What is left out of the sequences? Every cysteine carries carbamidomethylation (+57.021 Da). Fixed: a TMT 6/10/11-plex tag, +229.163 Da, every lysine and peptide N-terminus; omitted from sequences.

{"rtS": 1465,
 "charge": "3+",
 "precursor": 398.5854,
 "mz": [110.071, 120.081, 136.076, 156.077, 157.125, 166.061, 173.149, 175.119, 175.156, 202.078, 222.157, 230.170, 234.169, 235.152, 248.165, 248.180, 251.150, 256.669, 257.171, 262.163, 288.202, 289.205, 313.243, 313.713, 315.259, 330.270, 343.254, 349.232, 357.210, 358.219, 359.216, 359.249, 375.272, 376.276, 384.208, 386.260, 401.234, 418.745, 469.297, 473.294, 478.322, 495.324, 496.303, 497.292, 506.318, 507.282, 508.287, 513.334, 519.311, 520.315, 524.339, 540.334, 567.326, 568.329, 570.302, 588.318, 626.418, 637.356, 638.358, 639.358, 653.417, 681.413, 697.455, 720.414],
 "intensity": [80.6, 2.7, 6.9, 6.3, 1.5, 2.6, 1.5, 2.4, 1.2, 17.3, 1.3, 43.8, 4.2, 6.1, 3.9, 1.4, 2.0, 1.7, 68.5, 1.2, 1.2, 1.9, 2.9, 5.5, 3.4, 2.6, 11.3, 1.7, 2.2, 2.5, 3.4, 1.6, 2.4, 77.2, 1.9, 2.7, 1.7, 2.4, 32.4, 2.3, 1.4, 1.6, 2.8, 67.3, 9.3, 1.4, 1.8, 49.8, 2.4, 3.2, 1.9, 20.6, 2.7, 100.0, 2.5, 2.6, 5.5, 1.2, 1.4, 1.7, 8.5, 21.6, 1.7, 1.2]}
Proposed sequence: D[Dehydrated]GLALHK (confidence 85%)
Modified residues: dehydration on D1
Precursor mass error: +0.8 ppm
Cleavages seen: 5 of 6
Residues the ladder does not order: D1-G2
Annotated peaks:
y1 376.276
y2 513.334
y2^2 257.171
y3 626.418
y3^2 313.713
y4 697.455
y4^2 349.232
b2 384.208
b3 497.292
b4 568.329
b5 681.413
y1-NH3 359.249
y2-H2O 495.324
y2-NH3 496.303
a3 469.297
a4 540.334
a5 653.417
int LH 251.150
H immonium 110.071
tag ion 230.170

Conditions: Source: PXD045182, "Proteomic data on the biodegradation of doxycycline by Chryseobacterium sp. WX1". The sample comes from Chryseobacterium sp. P567. Experimental condition: strain: WX1; material: cells; time: 24 h; medium: doxycycline degradation medium. The proteins had been digested by trypsin. Spectra were recorded on Orbitrap Exploris 480 using HCD fragmentation.